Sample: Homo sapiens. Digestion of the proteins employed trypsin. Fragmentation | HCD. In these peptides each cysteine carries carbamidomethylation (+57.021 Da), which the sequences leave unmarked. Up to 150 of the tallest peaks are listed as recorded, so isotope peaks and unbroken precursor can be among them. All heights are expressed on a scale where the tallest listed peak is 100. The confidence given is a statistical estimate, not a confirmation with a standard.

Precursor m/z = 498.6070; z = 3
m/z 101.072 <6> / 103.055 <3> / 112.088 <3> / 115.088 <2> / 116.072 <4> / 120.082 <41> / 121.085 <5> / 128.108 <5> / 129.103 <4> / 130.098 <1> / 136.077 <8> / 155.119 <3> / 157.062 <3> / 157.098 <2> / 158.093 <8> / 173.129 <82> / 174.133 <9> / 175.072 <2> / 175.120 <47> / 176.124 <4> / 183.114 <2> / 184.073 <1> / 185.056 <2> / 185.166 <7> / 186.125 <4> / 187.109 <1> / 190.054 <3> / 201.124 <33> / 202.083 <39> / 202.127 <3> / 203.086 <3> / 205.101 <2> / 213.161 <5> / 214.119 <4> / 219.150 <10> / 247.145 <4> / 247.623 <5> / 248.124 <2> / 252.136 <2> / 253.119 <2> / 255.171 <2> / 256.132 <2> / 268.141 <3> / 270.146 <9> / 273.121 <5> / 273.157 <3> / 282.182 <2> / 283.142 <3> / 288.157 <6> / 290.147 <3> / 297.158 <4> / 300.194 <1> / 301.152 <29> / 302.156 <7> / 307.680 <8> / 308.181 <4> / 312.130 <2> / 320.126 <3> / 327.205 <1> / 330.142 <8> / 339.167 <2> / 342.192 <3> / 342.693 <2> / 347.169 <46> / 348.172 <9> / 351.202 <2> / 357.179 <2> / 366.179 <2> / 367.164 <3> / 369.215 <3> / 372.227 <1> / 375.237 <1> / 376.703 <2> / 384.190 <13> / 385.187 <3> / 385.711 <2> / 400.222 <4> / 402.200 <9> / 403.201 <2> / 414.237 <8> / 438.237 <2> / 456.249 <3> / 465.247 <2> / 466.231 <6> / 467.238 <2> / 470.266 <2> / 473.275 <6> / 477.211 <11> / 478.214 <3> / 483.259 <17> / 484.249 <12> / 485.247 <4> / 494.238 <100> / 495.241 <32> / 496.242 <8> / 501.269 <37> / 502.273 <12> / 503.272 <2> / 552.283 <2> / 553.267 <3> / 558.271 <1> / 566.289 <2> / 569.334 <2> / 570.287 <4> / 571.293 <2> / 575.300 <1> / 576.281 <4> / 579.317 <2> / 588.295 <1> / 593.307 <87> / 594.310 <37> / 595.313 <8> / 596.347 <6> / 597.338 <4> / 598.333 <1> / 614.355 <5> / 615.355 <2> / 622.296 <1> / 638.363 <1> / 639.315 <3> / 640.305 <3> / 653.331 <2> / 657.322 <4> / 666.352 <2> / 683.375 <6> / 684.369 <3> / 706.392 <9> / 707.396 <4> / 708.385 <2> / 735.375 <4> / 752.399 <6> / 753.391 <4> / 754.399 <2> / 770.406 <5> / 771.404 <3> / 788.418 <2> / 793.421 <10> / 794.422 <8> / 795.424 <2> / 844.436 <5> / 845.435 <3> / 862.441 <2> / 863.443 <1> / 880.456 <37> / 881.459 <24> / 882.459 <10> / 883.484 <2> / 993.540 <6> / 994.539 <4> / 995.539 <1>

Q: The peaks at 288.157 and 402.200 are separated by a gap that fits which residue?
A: Peak-to-peak difference 114.043; matches asparagine (N), residue mass 114.043.

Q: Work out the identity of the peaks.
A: 112.088 Imm-R-NH3; 120.082 Imm-F; 121.085 Imm-F iso1; 157.062 int(SS-H2O); 158.093 y(1)-NH3; 173.129 a(2); 174.133 a(2) iso1; 175.072 int(SS); 175.120 y(1); 176.124 y(1) iso1; 183.114 b(2)-H2O; 184.073 int(SN-H2O); 185.166 int(VI-CO); 186.125 int(NV-CO); 187.109 int(VS); 201.124 b(2); 202.083 int(SN); 202.127 b(2) iso1; 203.086 int(SN) iso1; 213.161 int(VI); 214.119 int(NV); 219.150 int(VF-CO); 247.145 int(VF); 247.623 y(4) 2+; 248.124 y(4) 2+ iso1; 270.146 b(3)-H2O; 273.121 y(2)-NH3; 282.182 int(VIS-H2O); 283.142 int(VSN-H2O); 288.157 b(3); 290.147 y(2); 297.158 y(5) 2+; 300.194 int(VIS); 301.152 int(VSN); 302.156 int(VSN) iso1; 320.126 int(FGD); 327.205 int(NVI); 330.142 y(3)-NH3; 347.169 y(3); 348.172 y(3) iso1; 384.190 b(4)-H2O; 400.222 int(VSNV); 402.200 b(4); 403.201 b(4) iso1; 414.237 int(SNVI); 473.275 a(5); 477.211 y(4)-NH3; 478.214 y(4)-NH3 iso1; 483.259 b(5)-H2O; 494.238 y(4); 495.241 y(4) iso1; 496.242 y(4) iso2; 501.269 b(5); 502.273 b(5) iso1; 503.272 b(5) iso2; 575.300 y(5)-H2O; 576.281 y(5)-NH3; 593.307 y(5); 594.310 y(5) iso1; 595.313 y(5) iso2; 596.347 b(6)-H2O; 614.355 b(6); 615.355 b(6) iso1; 683.375 b(7)-H2O; 706.392 y(6); 707.396 y(6) iso1; 770.406 b(8)-H2O; 771.404 b(8)-H2O iso1; 788.418 b(8); 793.421 y(7); 794.422 y(7) iso1; 795.424 y(7) iso2; 862.441 y(8)-H2O; 863.443 y(8)-H2O iso1; 880.456 y(8); 881.459 y(8) iso1; 882.459 y(8) iso2; 993.540 y(9); 994.539 y(9) iso1; 995.539 y(9) iso2

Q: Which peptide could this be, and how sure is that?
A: TVSNVISSIVFGDR 99%

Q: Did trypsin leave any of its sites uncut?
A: No missed sites.

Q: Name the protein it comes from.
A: Cytochrome P450 2A13 (CYP2A13, Q16696), residues 177 to 190; it is shared, with other genes numbering 2.